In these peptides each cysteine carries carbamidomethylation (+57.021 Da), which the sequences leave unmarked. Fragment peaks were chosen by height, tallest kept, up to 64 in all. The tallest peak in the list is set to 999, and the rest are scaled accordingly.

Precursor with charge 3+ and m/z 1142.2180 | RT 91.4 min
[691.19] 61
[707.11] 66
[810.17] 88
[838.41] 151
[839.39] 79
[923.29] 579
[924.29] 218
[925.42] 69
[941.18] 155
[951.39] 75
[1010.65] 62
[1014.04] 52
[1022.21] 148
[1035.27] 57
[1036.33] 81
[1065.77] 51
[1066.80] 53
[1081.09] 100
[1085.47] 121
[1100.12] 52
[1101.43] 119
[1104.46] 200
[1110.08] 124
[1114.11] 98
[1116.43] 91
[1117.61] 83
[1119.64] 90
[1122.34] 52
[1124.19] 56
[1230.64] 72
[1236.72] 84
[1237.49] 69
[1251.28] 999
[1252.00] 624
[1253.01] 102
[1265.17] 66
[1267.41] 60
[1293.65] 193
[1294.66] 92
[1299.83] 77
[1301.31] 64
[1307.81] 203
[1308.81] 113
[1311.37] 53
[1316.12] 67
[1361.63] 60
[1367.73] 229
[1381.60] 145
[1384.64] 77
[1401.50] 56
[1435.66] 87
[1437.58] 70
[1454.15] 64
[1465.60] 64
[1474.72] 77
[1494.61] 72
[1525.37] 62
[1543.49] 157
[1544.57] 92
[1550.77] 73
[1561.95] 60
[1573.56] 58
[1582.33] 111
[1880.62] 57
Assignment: SHNTDAALLPCISYPAFALDDEALFSQTLDK selected as M+1 (70%); alternatively SHN[Deamidated]TDAALLPCISYPAFALDDEALFSQTLDK (15%)
Either deamidation, or the instrument picked a heavier isotope.
Neutral mass: 3423.632 Da (M+1 peak)
Annotated peaks (top candidate):
[691.19] 61 (n/a)
[707.11] 66 (n/a)
[810.17] 88 (b8+)
[838.41] 151 (y7+)
[839.39] 79 (y7+ isotope)
[923.29] 579 (b9+)
[924.29] 218 (b9+ isotope)
[925.42] 69 (n/a)
[941.18] 155 (y17++)
[951.39] 75 (y8+)
[1010.65] 62 (n/a)
[1014.04] 52 (n/a)
[1022.21] 148 (b19++ or y18++)
[1035.27] 57 (n/a)
[1036.33] 81 (n/a)
[1065.77] 51 (y19++)
[1066.80] 53 (n/a)
[1081.09] 100 (n/a)
[1085.47] 121 (n/a)
[1100.12] 52 (n/a)
[1101.43] 119 (n/a)
[1104.46] 200 (n/a)
[1110.08] 124 (n/a)
[1114.11] 98 (n/a)
[1116.43] 91 (n/a)
[1117.61] 83 (n/a)
[1119.64] 90 (n/a)
[1122.34] 52 (y20++)
[1124.19] 56 (n/a)
[1230.64] 72 (n/a)
[1236.72] 84 (n/a)
[1237.49] 69 (n/a)
[1251.28] 999 (y22++)
[1252.00] 624 (n/a)
[1253.01] 102 (n/a)
[1265.17] 66 (n/a)
[1267.41] 60 (n/a)
[1293.65] 193 (b24++ or b12+)
[1294.66] 92 (n/a)
[1299.83] 77 (n/a)
[1301.31] 64 (n/a)
[1307.81] 203 (y23++)
[1308.81] 113 (n/a)
[1311.37] 53 (n/a)
[1316.12] 67 (n/a)
[1361.63] 60 (n/a)
[1367.73] 229 (n/a)
[1381.60] 145 (y12+)
[1384.64] 77 (n/a)
[1401.50] 56 (n/a)
[1435.66] 87 (y26++)
[1437.58] 70 (n/a)
[1454.15] 64 (n/a)
[1465.60] 64 (b27-H2O++)
[1474.72] 77 (b27++)
[1494.61] 72 (y13+)
[1525.37] 62 (n/a)
[1543.49] 157 (b14+ or y28++)
[1544.57] 92 (n/a)
[1550.77] 73 (n/a)
[1561.95] 60 (n/a)
[1573.56] 58 (n/a)
[1582.33] 111 (n/a)
[1880.62] 57 (n/a)

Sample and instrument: The proteins underwent trypsin digestion. How were the ions fragmented? By CID. The fragment scans are low resolution (about ±0.5 m/z).